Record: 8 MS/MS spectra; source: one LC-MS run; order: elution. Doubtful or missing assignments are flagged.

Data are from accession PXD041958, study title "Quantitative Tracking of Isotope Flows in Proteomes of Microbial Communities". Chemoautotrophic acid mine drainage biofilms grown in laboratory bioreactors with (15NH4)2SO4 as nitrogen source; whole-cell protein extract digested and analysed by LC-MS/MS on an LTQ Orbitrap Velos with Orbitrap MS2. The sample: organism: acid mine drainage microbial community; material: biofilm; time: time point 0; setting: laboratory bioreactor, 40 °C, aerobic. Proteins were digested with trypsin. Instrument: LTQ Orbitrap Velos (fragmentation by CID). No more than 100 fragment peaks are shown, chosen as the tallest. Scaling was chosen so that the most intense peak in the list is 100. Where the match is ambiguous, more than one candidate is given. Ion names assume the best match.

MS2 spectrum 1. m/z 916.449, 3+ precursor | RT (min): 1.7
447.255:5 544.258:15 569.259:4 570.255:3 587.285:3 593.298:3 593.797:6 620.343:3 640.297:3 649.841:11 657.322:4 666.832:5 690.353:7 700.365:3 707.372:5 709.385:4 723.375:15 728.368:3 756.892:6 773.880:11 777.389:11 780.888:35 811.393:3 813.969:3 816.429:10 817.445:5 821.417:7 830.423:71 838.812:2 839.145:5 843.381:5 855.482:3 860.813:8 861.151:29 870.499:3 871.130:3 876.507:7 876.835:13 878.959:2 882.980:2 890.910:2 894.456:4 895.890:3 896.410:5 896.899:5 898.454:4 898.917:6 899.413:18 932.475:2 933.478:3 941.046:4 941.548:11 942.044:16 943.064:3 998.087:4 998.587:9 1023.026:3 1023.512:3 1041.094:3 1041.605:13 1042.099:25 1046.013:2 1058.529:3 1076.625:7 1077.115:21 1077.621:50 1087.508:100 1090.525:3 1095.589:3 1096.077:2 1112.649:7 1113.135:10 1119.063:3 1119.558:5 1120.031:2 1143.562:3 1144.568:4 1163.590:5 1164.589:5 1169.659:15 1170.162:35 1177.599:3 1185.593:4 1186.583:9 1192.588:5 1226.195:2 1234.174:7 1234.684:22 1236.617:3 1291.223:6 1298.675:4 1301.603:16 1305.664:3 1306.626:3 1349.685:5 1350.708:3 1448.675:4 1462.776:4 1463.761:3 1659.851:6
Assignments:
mz,ion
657.322,y(5)
728.368,y(6)
843.381,y(7)
1087.508,y(9)
544.258,y(9)^2
1186.583,y(10)
593.797,y(10)^2
1301.603,y(11)
1448.675,y(12)
1185.593,b(10)
593.298,b(10)^2
1298.675,b(11)
649.841,b(11)^2
723.375,b(12)^2
780.888,b(13)^2
1659.851,b(14)
830.423,b(14)^2
878.959,b(15)^2
1119.063,b(19)^2
1192.588,b(20)^2
640.297,y(5)-NH3
821.417,b(14)-H2O^2
1119.558,b(19)^2 iso1
Proposed sequence: IMEGIREDLQLFDVPFDAFFSEK via the M+1 peak
Assignment confidence: 80%
Alternative assignments: anything else, 20%

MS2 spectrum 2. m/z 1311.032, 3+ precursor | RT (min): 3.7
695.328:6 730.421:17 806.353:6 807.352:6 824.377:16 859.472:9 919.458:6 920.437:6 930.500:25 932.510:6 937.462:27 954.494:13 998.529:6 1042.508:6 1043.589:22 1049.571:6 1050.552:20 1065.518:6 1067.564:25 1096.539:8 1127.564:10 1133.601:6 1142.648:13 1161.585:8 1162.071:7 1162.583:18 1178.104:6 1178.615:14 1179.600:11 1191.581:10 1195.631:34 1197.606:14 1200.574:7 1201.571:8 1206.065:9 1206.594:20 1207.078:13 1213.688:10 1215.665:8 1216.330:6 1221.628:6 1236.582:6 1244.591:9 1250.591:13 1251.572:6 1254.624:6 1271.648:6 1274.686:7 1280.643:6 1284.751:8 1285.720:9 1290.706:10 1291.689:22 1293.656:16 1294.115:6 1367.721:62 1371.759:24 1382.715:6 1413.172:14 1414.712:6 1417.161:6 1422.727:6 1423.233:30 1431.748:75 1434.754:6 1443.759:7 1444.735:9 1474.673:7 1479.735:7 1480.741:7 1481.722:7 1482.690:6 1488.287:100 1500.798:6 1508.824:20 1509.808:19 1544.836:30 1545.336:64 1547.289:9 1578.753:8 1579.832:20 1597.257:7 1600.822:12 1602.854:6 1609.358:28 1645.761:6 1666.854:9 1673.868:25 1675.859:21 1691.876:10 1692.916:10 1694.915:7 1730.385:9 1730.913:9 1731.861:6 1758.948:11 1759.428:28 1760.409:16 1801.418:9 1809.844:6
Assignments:
mz,ion
730.421,y(7)
859.472,y(8)
930.500,y(9)
1043.589,y(10)
1142.648,y(11)
1213.688,y(12)
1284.751,y(13)
1371.759,y(14)
1508.824,y(15)
1579.832,y(16)
1692.916,y(17)
1162.583,y(23)^2
1367.721,y(27)^2
1431.748,y(28)^2
1488.287,y(29)^2
1544.836,y(30)^2
1609.358,y(31)^2
1673.868,y(32)^2
1758.948,y(34)^2
954.494,b(9)
1067.564,b(10)
1195.631,b(11)
1443.759,b(28)^2
1197.606,y(24)-NH3^2
1422.727,y(28)-H2O^2
1423.233,y(28)-NH3^2
1600.822,y(31)-NH3^2
695.328,b(7)-NH3
824.377,b(8)-NH3
937.462,b(9)-NH3
1049.571,b(10)-H2O
1050.552,b(10)-NH3
1178.615,b(11)-NH3
1290.706,b(12)-H2O
1291.689,b(12)-NH3
1434.754,b(28)-H2O^2
1545.336,y(30)^2 iso1
Proposed sequence: LGNQGLEEIIQLPLSAEESSQLAHSAAVIAEGISALNR via the M+2 peak
Assignment confidence: 90%
Alternative assignments: n/a
Bonds covered: 19 of 37

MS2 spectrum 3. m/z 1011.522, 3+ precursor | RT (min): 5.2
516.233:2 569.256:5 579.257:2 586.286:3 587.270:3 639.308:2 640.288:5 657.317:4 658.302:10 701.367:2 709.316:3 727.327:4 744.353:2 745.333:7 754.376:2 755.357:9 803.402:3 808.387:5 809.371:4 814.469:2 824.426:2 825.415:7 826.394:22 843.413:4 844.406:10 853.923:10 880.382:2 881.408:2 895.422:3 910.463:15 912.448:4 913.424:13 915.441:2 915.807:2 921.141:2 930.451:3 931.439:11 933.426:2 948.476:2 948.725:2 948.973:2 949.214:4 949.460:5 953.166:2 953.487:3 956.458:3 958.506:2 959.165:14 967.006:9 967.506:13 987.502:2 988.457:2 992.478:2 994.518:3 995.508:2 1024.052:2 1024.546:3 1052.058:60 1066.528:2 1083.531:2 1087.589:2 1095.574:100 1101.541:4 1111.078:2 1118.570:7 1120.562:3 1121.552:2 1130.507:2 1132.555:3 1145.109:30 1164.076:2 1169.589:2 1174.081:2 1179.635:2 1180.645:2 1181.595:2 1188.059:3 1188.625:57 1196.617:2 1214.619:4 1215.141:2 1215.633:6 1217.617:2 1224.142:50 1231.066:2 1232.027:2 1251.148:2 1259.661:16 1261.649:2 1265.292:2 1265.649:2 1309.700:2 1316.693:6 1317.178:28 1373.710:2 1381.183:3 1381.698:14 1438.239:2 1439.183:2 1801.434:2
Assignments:
mz,ion
814.469,y(7)
803.402,y(14)^2
853.923,y(15)^2
910.463,y(16)^2
967.006,y(17)^2
1052.058,y(19)^2
1095.574,y(20)^2
1145.109,y(21)^2
1188.625,y(22)^2
1224.142,y(23)^2
1259.661,y(24)^2
1316.693,y(25)^2
921.141,y(26)^3
586.286,b(6)
657.317,b(7)
744.353,b(8)
843.413,b(9)
930.451,b(10)
1215.141,y(23)-H2O^2
1215.633,y(23)-NH3^2
1251.148,y(24)-NH3^2
569.256,b(6)-NH3
639.308,b(7)-H2O
640.288,b(7)-NH3
727.327,b(8)-NH3
825.415,b(9)-H2O
826.394,b(9)-NH3
912.448,b(10)-H2O
913.424,b(10)-NH3
1083.531,b(12)-NH3
1196.617,b(13)-NH3
1309.700,b(14)-NH3
967.506,y(17)^2 iso1
Proposed sequence: SALQ(deam)NAASVSGLLLTTEVMICDIPEKEAK
Assignment confidence: 55%
Alternative assignments: SALQN(deam)AASVSGLLLTTEVMICDIPEKEAK, 30%; anything else, 15%
The fragments leave the site open.

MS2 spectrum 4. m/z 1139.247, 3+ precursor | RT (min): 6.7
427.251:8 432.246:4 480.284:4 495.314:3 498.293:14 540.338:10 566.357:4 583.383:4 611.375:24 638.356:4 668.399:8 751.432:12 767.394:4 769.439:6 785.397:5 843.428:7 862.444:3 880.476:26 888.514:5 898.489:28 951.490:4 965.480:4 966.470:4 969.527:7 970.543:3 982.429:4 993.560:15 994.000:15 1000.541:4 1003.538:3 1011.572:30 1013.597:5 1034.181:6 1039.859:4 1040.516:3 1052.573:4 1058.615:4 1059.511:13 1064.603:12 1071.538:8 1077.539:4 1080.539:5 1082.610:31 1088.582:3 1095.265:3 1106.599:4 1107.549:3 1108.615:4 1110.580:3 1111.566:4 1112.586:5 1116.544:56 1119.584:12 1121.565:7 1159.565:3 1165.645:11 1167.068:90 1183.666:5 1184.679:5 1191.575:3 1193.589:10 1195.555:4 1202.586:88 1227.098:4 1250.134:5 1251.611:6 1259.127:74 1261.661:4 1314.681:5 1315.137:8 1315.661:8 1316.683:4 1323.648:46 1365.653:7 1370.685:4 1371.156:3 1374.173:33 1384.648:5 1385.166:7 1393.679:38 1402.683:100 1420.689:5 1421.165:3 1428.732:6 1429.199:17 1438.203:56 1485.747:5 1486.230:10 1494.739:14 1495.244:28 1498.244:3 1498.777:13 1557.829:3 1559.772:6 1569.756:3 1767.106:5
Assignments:
mz,ion
432.246,y(4)
843.428,y(17)^2
965.480,y(19)^2
994.000,y(20)^2
1059.511,y(21)^2
1116.544,y(22)^2
1167.068,y(23)^2
1202.586,y(24)^2
1259.127,y(25)^2
1323.648,y(26)^2
1374.173,y(27)^2
1402.683,y(28)^2
1438.203,y(29)^2
1494.739,y(30)^2
1077.539,y(32)^3
427.251,b(4)
540.338,b(5)
611.375,b(6)
668.399,b(7)
769.439,b(8)
898.489,b(9)
1011.572,b(10)
1082.610,b(11)
1183.666,b(12)
1428.732,b(14)
1485.747,b(15)
1107.549,y(22)-H2O^2
1193.589,y(24)-H2O^2
1250.134,y(25)-H2O^2
1315.137,y(26)-NH3^2
1365.653,y(27)-NH3^2
1370.685,y(28)-CH4SO^2
1393.679,y(28)-H2O^2
1429.199,y(29)-H2O^2
1486.230,y(30)-NH3^2
751.432,b(8)-H2O
880.476,b(9)-H2O
993.560,b(10)-H2O
1064.603,b(11)-H2O
1165.645,b(12)-H2O
583.383,a(6)
1184.679,b(12) iso1
1495.244,y(30)^2 iso1
Proposed sequence: IALELAGTELATNMGMLGALAGLTHAVTM(ox)DGLDK via the M+1 peak
Assignment confidence: 75%
Alternative assignments: IALELAGTELATNMGM(ox)LGALAGLTHAVTMDGLDK via the M+1 peak, 10%; anything else, 15%
The fragments leave the site open.

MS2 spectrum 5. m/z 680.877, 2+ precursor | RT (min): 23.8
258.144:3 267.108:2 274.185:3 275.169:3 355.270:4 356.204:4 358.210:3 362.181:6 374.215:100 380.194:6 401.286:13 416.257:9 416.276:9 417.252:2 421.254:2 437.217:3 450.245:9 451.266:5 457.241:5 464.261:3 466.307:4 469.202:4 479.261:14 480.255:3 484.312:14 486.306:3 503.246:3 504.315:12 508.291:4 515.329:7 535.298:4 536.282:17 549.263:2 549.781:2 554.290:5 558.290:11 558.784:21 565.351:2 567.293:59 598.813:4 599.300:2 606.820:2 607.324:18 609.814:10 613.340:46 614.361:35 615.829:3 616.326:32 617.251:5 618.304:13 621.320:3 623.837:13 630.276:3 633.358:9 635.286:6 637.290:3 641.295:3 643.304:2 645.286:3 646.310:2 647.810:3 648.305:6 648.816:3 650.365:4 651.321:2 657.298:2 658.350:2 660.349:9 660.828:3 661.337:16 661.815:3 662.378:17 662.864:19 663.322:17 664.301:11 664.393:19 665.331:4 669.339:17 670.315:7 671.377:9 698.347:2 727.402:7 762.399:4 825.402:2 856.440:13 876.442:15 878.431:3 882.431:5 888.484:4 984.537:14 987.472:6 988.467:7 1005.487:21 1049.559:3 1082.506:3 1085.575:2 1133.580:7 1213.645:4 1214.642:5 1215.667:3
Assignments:
mz,ion
275.169,y(2)
504.315,y(4)
633.358,y(5)
762.399,y(6)
876.442,y(7)
1005.487,y(8)
503.246,y(8)^2
1133.580,y(9)
567.293,y(9)^2
623.837,y(10)^2
355.270,b(3)
484.312,b(4)
727.402,b(6)
856.440,b(7)
984.537,b(8)
1085.575,b(9)
1213.645,b(10)
607.324,b(10)^2
258.144,y(2)-NH3
358.210,y(3)-H2O
486.306,y(4)-H2O
616.326,y(5)-NH3
987.472,y(8)-H2O
988.467,y(8)-NH3
558.290,y(9)-H2O^2
558.784,y(9)-NH3^2
466.307,b(4)-H2O
598.813,b(10)-NH3^2
671.377,parent-H2O^2
1214.642,b(10) iso1
Proposed sequence: ILKENEEKTQK via the M+1 peak
Assignment confidence: 99%
Alternative assignments: n/a
Bonds covered: 10 of 10

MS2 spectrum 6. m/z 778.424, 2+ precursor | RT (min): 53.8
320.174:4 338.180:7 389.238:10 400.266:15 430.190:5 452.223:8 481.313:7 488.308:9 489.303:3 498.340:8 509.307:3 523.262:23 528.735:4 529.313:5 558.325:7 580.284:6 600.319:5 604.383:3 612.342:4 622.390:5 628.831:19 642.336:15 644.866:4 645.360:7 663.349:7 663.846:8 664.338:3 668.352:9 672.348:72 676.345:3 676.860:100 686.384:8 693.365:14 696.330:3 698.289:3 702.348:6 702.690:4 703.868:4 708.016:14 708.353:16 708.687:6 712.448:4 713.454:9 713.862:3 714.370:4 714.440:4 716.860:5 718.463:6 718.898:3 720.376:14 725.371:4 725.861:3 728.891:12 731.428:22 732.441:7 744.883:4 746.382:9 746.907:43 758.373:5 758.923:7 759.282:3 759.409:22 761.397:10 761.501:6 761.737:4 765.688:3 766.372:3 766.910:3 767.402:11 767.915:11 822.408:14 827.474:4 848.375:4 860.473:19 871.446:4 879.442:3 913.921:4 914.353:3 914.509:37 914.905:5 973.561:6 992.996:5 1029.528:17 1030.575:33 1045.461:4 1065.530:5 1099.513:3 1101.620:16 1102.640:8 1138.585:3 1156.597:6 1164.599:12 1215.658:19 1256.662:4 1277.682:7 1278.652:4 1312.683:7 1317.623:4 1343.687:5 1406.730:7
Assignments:
mz,ion
400.266,y(3)
529.313,y(4)
827.474,y(7)
914.509,y(8)
1029.528,y(9)
600.319,y(11)^2
1256.662,y(12)
628.831,y(12)^2
1343.687,y(13)
672.348,y(13)^2
728.891,y(14)^2
642.336,b(7)
1156.597,b(12)
1312.683,b(13)
663.349,y(13)-H2O^2
663.846,y(13)-NH3^2
720.376,y(14)-NH3^2
509.307,b(6)-H2O
1138.585,b(12)-H2O
430.190,LDSN internal
Proposed sequence: VLSGGLDSNALQ(deam)RPK
Assignment confidence: 80%
Alternative assignments: VLSGGLDSN(deam)ALQRPK, 20%
The fragments leave the site open.

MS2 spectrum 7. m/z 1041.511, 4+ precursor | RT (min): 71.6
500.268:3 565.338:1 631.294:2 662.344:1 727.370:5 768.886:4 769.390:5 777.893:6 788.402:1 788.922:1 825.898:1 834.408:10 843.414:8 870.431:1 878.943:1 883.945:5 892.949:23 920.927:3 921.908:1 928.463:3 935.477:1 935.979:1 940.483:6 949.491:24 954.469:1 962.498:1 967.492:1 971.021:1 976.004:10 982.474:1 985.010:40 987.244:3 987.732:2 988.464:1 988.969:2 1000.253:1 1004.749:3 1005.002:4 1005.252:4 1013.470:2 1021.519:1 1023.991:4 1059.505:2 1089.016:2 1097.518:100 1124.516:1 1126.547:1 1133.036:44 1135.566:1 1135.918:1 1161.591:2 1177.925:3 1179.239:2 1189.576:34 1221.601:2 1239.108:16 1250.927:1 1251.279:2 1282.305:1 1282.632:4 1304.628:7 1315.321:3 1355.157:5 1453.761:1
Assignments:
mz,ion
631.294,y(6)
920.927,y(17)^2
1013.470,y(19)^2
1097.518,y(21)^2
1133.036,y(22)^2
1189.576,y(23)^2
1239.108,y(24)^2
1304.628,y(25)^2
1355.157,y(26)^2
1221.601,y(35)^3
500.268,b(5)
727.370,b(14)^2
777.893,b(15)^2
843.414,b(16)^2
892.949,b(17)^2
949.491,b(18)^2
985.010,b(19)^2
1161.591,b(23)^2
1177.925,b(34)^3
1282.305,b(37)^3
1315.321,b(38)^3
1089.016,y(21)-NH3^2
1124.516,y(22)-NH3^2
768.886,b(15)-H2O^2
769.390,b(15)-NH3^2
834.408,b(16)-H2O^2
883.945,b(17)-H2O^2
940.483,b(18)-H2O^2
976.004,b(19)-H2O^2
565.338,PPKLE internal
1282.632,b(37)^3 iso1
Proposed sequence: AIVESPPKLEGSNMTMVLAPANAPTRPAGKDEEEPSEVAE via the M+1 peak
Assignment confidence: 90%
Alternative assignments: n/a
Bonds covered: 12 of 39

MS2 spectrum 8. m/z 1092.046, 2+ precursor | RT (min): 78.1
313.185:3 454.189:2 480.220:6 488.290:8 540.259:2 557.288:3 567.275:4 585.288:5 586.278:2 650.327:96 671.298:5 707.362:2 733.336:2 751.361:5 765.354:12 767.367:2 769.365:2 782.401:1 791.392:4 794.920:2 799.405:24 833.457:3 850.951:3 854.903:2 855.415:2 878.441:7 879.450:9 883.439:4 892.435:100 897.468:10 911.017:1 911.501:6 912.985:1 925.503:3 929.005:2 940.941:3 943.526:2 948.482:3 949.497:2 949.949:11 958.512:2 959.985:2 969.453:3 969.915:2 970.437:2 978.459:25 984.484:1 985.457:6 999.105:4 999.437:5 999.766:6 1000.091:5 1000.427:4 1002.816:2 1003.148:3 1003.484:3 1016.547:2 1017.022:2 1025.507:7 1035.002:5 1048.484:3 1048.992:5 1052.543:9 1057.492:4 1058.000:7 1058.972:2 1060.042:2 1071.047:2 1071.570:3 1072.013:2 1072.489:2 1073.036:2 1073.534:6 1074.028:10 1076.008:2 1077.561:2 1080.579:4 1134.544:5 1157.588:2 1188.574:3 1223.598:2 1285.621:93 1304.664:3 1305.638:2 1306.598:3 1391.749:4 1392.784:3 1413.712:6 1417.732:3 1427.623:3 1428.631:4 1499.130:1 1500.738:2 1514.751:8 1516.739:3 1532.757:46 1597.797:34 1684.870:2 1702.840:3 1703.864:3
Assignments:
mz,ion
480.220,y(4)
650.327,y(6)
765.354,y(7)
878.441,y(8)
1025.507,y(9)
1188.574,y(10)
1285.621,y(11)
1413.712,y(12)
707.362,y(12)^2
1500.738,y(13)
1597.797,y(14)
799.405,y(14)^2
892.435,y(16)^2
949.949,y(17)^2
978.459,y(18)^2
1035.002,y(19)^2
585.288,b(6)
769.365,b(8)
897.468,b(9)
1157.588,b(11)
1304.664,b(12)
1417.732,b(13)
1532.757,b(14)
586.278,y(10)-NH3^2
855.415,y(15)-NH3^2
883.439,y(16)-H2O^2
940.941,y(17)-H2O^2
969.453,y(18)-H2O^2
567.275,b(6)-H2O
751.361,b(8)-H2O
879.450,b(9)-H2O
1514.751,b(14)-H2O
1684.870,b(16)-H2O
557.288,a(6)
313.185,PSK internal
Proposed sequence: ILGN(deam)GEPSKPYFIDGISMSR via the M+1 peak
Assignment confidence: 90%
Alternative assignments: n/a
Bonds covered: 14 of 19